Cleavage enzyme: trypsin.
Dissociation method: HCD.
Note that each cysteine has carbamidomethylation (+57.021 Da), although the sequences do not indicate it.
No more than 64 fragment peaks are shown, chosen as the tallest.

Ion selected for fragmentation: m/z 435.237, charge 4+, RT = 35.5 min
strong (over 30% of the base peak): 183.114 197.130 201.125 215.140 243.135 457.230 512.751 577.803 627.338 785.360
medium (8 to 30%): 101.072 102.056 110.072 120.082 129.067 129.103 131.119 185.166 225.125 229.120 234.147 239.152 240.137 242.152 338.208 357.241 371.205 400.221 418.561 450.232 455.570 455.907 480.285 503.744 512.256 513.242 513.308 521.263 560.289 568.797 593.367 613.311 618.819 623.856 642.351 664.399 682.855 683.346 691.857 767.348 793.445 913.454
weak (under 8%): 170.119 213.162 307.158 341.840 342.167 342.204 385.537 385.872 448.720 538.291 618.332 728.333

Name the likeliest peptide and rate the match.
EIIEVLQKGDGNAHSK - high, 99%

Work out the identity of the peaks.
{"234.147": "y2", "371.205": "y3", "613.311": "y6", "307.158": "y6^2", "728.333": "y7", "785.360": "y8", "913.454": "y9", "457.230": "y9^2", "521.263": "y10^2", "577.803": "y11^2", "385.537": "y11^3", "627.338": "y12^2", "418.561": "y12^3", "691.857": "y13^2", "243.135": "b2", "129.103": "y1-H2O", "767.348": "y8-H2O", "448.720": "y9-NH3^2", "512.256": "y10-H2O^2", "512.751": "y10-NH3^2", "568.797": "y11-H2O^2", "618.332": "y12-H2O^2", "618.819": "y12-NH3^2", "682.855": "y13-H2O^2", "683.346": "y13-NH3^2", "225.125": "b2-H2O", "338.208": "b3-H2O", "102.056": "a1", "215.140": "a2", "185.166": "int VL-CO", "201.125": "int EV-CO", "213.162": "int VL", "229.120": "int EV", "242.152": "int LQ", "342.204": "int IEV", "101.072": "imm. Q", "110.072": "imm. H", "385.872": "y11^3 iso1"}

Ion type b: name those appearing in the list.
b2.